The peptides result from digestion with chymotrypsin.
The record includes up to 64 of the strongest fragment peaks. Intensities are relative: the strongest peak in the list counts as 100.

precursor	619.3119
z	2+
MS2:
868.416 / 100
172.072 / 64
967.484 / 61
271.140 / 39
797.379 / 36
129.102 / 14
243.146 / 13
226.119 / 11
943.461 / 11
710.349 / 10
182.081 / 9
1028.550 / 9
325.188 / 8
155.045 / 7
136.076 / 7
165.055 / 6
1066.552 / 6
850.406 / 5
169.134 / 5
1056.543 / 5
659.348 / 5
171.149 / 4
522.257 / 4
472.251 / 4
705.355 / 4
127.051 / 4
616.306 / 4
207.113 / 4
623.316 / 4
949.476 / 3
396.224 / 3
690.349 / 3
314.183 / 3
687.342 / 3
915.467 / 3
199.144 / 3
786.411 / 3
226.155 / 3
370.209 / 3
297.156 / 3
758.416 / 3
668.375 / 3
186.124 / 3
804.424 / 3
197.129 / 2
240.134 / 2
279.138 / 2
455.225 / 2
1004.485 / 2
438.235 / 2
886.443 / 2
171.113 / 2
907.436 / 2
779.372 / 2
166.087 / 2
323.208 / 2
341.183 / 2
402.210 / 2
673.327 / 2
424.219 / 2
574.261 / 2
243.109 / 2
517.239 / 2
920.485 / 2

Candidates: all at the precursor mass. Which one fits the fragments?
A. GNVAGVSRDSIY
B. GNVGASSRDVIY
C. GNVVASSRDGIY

Which one? C, GNVVASSRDGIY. Per candidate, the matched b and y ions number 7 for A, 7 for B and 13 for C.

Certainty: high
Annotated peaks: y(8) (868.416), b(2) (172.072), y(9) (967.484), b(3) (271.140), y(7) (797.379), a(3) (243.146), b(10) (943.461), y(6) (710.349), y(1) (182.081), a(11) (1028.550), b(2)-NH3 (155.045), immonium Y (136.076), y(10) (1066.552), y(8)-H2O (850.406), b(11) (1056.543), internal VV-CO (171.149), y(5) (623.316), y(9)-H2O (949.476), a(10) (915.467), internal VV (199.144), b(4) (370.209), b(9) (886.443), internal VA (171.113), y(7)-H2O (779.372), internal ASSR (402.210), b(5)-NH3 (424.219)